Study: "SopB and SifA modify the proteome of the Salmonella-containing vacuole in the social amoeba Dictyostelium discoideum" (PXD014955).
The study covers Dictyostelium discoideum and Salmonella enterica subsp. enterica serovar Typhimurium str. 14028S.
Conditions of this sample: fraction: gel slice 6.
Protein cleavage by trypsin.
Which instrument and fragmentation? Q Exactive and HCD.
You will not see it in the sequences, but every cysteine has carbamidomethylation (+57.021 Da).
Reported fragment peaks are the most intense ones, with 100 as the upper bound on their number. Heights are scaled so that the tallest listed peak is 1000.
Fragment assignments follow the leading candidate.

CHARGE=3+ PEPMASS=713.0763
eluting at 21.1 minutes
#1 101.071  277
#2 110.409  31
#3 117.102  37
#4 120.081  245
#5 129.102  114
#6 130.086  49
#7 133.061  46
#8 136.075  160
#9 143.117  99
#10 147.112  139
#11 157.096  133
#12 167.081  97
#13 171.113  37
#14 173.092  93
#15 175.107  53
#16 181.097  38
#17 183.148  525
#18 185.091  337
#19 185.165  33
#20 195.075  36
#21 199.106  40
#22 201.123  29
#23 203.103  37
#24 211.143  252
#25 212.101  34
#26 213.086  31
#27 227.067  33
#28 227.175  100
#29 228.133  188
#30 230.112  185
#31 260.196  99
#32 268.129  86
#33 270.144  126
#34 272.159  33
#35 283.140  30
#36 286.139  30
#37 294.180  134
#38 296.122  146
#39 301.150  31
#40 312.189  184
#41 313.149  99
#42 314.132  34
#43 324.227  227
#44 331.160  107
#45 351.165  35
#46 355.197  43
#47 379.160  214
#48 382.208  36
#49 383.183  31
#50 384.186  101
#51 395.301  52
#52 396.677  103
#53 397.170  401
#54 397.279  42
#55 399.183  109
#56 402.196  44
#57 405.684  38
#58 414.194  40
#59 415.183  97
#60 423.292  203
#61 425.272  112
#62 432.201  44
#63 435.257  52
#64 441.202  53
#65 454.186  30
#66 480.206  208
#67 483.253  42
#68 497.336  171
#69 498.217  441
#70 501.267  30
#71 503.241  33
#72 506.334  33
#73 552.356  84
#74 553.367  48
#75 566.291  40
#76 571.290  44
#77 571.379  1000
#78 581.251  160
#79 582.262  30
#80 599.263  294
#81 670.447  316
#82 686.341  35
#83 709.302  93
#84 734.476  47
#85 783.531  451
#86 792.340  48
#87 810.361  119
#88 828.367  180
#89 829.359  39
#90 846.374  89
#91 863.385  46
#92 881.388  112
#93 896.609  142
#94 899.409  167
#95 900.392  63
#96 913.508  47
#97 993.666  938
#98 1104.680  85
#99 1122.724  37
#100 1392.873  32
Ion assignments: 147.112 y1; 260.196 y2; 571.379 y5; 670.447 y6; 783.531 y7; 896.609 y8; 993.666 y9; 497.336 y9++; 1392.873 y13; 213.086 b2; 314.132 b3; 415.183 b4; 846.374 b8; 129.102 y1-H2O; 130.086 y1-NH3; 553.367 y5-H2O; 552.356 y10-H2O++; 195.075 b2-H2O; 296.122 b3-H2O; 397.170 b4-H2O; 498.217 b5-H2O; 599.263 b6-H2O; 828.367 b8-H2O; 829.359 b8-NH3; 899.409 b9-H2O; 900.392 b9-NH3; 185.091 a2; 286.139 a3; 143.117 int(AV-CO); 171.113 int(AV); 173.092 int(TA); 175.107 int(TT-CO); 181.097 int(PT-H2O); 183.148 int(PI-CO); 199.106 int(PT); 203.103 int(TT); 211.143 int(PI); 212.101 int(TQ-H2O); 227.175 int(IL); 228.133 int(VQ); 230.112 int(TQ); 272.159 int(TAV); 283.140 int(QTA-H2O); 294.180 int(PTI-H2O); 301.150 int(QTA); 312.189 int(PTI); 313.149 int(TTQ-H2O); 324.227 int(PIL); 331.160 int(TTQ); 402.196 int(TQTA); 423.292 int(PILV); 425.272 int(PTII); 101.071 Q immonium
What it could be:
#1 [-17.0265]-QTTTTTQTAVQPILVPTIIK, 0.99
Theoretical neutral mass: 2136.2042 Da; Error: +1.3 ppm; Share of listed intensity explained: 73%; Backbone bonds with an ion: 12 of 19; Taxon: Dictyostelium discoideum; Observed mass: 2136.207 Da